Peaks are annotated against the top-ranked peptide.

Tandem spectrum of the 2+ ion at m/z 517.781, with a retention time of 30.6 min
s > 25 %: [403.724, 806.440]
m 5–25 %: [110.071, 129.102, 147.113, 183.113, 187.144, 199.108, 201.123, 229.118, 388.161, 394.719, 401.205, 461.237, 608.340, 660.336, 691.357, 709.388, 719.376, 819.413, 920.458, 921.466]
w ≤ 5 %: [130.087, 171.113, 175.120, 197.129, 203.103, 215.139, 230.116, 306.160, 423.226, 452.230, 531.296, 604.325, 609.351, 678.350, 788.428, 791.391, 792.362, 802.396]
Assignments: y1-H2O = 129.102; y1-NH3 = 130.087; y1 = 147.113; int(PT-CO) = 171.113; int(PT) = 199.108; a2 = 201.123; b2 = 229.118; y7-H2O^2 = 394.719; y7^2 = 403.724; y3 = 423.226; y8-H2O^2 = 452.230; y8^2 = 461.237; int(PTGKF) = 531.296; y5 = 608.340; int(PTGKFE) = 660.336; y6 = 709.388; y7-H2O = 788.428; y7 = 806.440; y8 = 921.466
Call: LDPTGKFEK
Est. probability: 99%
Other candidates: nothing close
Modified residues: none
Molecular formula: C47H75N11O15
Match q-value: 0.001
Organism: Rattus norvegicus
Measured neutral mass: 1033.547 Da
Order not fixed by the main ion series: G5-K6, F7-E8

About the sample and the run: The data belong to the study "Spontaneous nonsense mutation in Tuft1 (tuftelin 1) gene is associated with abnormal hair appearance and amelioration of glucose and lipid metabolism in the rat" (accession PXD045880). The sample analysed here came from Rattus norvegicus. Conditions of this sample: strain: BXH6 recombinant inbred; material: liver; genotype: wild type. The proteins underwent trypsin digestion. Instrument: Orbitrap Exploris 480, HCD.